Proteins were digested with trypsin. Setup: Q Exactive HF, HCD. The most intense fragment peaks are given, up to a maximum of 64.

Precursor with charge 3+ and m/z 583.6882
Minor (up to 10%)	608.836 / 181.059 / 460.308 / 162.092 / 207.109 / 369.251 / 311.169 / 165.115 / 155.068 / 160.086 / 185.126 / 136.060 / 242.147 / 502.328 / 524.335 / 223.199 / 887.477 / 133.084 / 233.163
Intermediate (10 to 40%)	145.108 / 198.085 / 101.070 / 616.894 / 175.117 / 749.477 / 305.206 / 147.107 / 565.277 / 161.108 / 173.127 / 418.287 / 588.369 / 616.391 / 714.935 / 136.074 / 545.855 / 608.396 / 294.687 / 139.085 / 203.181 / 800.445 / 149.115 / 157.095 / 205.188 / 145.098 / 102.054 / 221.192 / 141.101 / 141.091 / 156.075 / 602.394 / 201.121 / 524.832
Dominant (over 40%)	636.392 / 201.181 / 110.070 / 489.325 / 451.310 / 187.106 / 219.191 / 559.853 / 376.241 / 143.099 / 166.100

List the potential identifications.
1. [iTRAQ8plex]-ALFIISPDHK[iTRAQ8plex] (99%)

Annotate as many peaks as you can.
110.070 H immonium | 294.687 y2++ | 305.206 cleaved tag | 376.241 b1 | 451.310 y1 | 489.325 b2 | 588.369 y2 | 608.396 a3 | 636.392 b3 | 749.477 b4 | 800.445 y4 | 887.477 y5

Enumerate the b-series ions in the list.
b1, b2, b3 and b4.

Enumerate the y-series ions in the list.
y1, y2, y4 and y5.

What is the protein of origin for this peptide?
1-Cys peroxiredoxin (Prx6c, Q9GPQ0), residues 128 to 137 (shared; other genes: 2).